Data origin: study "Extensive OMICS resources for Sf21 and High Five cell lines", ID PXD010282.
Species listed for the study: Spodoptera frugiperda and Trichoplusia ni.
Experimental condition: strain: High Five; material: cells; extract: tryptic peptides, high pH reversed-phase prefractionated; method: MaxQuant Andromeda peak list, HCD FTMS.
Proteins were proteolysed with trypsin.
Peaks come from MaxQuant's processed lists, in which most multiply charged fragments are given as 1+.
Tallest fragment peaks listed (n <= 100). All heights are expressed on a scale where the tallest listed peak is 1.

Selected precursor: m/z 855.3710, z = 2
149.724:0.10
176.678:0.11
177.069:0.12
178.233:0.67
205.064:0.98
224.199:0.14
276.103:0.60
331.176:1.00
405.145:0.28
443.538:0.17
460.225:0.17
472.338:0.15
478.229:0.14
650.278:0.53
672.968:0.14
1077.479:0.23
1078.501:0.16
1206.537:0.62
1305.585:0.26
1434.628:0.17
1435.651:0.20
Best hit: M(ox)GAEVEADQLGDEW(ox)K (prob. 75%)
Annotation:
- a2+, 177.069
- b2+, 205.064
- b3+, 276.103
- y2-H2O+, 331.176
- b4+, 405.145
- y3-H2O+, 460.225
- y3+, 478.229
- y5+, 650.278
- y9+, 1077.479
- y10+, 1206.537
- y11+, 1305.585
- y12+, 1434.628